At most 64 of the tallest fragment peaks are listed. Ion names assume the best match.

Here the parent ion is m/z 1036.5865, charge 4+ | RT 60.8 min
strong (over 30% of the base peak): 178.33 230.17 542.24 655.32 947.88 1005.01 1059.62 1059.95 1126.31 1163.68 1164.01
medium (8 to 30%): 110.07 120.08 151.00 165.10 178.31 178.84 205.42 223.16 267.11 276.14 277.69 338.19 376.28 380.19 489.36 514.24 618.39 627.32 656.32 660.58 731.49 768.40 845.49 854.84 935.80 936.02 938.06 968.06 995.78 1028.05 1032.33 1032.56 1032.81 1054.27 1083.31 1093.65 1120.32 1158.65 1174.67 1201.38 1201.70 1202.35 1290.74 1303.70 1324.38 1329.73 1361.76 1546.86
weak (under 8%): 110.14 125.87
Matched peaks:
110.07: imm H
120.08: imm F
230.17: whole tag
276.14: b2
376.28: y1
380.19: EHI internal
489.36: y2
514.24: a4
542.24: b4
618.39: y3
627.32: a5
655.32: b5
731.49: y4
768.40: b6
1032.33: precursor-NH3 4+
1059.62: y22 3+
1059.95: y22 3+ 13C
1083.31: y23 3+
1163.68: y16 2+
1174.67: y8
1201.38: y26 3+
1303.70: y9
1361.76: y20 2+
Top hit: FQEHIIQAPK(+229.16)PVEAIK(+229.16)RPSPDEPMTNLELK(+229.16) 90%
Modifications: a TMT 6/10/11-plex tag on K10, a TMT 6/10/11-plex tag on K16 and a TMT 6/10/11-plex tag on K30; Precursor mass error: -0.0 ppm; Matched intensity: 44%; Bonds covered: 14 of 29; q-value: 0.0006; Taxon: Homo sapiens; Observed mass: 4142.317 Da

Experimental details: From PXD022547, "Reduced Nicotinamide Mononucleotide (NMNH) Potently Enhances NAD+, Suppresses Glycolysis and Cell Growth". organism=Homo sapiens. Recorded for this sample: material: cultured cells. The digest was prepared with trypsin. The measurements used Orbitrap Fusion Lumos as the mass spectrometer and HCD for fragmentation.